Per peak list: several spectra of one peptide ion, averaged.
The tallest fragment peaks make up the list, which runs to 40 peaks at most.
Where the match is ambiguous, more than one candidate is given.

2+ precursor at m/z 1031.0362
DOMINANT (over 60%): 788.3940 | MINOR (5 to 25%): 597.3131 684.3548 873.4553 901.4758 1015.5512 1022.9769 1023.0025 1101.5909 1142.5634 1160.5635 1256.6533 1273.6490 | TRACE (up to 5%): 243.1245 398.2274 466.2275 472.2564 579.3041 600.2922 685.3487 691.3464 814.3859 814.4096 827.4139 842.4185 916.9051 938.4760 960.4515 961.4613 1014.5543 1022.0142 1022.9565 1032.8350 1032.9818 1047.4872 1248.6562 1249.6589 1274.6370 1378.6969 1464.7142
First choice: SVEPALSEFSIIPPGYGAAR
Probability correct: 0.90
Modifications: none | Theoretical neutral mass: 2060.0579 Da | Bond coverage: 9 of 19 | Order not shown by the fragments: S1-E3, P4-L6, P14-R20
Annotation:
mz,ion
466.2275,b5-H2O
579.3041,b6-H2O
597.3131,b6
684.3548,b7
685.3487,b7 isotope
691.3464,y7
788.3940,y8
873.4553,y17^2+
901.4758,y9
960.4515,b9
1014.5543,y10
1015.5512,y10 isotope
1022.0142,precursor-H2O^2+
1047.4872,b10
1101.5909,y11
1142.5634,b11-H2O
1160.5635,b11
1248.6562,y12
1249.6589,y12 isotope
1273.6490,b12
1274.6370,b12 isotope
1464.7142,y14

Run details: Sampled organism(s): Zea mays. Peptide fragmentation: CID.